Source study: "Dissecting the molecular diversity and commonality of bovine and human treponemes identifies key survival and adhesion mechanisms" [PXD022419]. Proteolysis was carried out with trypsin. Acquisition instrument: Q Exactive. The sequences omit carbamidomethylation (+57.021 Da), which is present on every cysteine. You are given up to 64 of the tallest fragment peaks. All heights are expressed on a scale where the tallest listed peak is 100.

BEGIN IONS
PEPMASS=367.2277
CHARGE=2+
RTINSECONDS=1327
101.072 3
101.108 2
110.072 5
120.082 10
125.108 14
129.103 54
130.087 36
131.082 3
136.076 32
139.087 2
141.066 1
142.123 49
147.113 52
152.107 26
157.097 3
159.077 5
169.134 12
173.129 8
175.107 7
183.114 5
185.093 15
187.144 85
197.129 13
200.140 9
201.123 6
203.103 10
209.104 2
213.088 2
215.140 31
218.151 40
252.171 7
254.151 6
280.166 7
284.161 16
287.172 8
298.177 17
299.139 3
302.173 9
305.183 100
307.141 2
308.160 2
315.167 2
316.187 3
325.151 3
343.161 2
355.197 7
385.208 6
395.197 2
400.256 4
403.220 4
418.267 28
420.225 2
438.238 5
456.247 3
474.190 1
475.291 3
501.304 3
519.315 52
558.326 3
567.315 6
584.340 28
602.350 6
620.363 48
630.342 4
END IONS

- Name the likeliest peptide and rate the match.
  LTTLSAK
How sure: 0.99
Other possibilities: none

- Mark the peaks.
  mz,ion
305.18,y3
187.14,a2
129.10,y1-18
519.32,y5
147.11,y1
620.36,y6
218.15,y2
130.09,y1-17
215.14,b2
418.27,y4
298.18,b3-18
185.09,internal-TT-18
197.13,b2-18
203.10,internal-TT
200.14,y2-18
302.17,y6-17^2
287.17,y3-18
175.11,internal-TT-28
602.35,y6-18
201.12,y2-17
159.08,internal-SA
400.26,y4-18
403.22,internal-TTLS
501.30,y5-18
131.08,internal-SA-28
316.19,b3
101.11,immonium K
141.07,internal-SA-18

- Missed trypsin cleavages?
  Zero missed sites.

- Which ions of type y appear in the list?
  y1, y2, y3, y4, y5 and y6.

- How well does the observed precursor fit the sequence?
  The computed m/z is 367.2264; the error is therefore +3.7 ppm.

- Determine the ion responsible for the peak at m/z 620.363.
  m/z 620.363 is due to y6, that is, the last 6 residues (TTLSAK), charge 1+.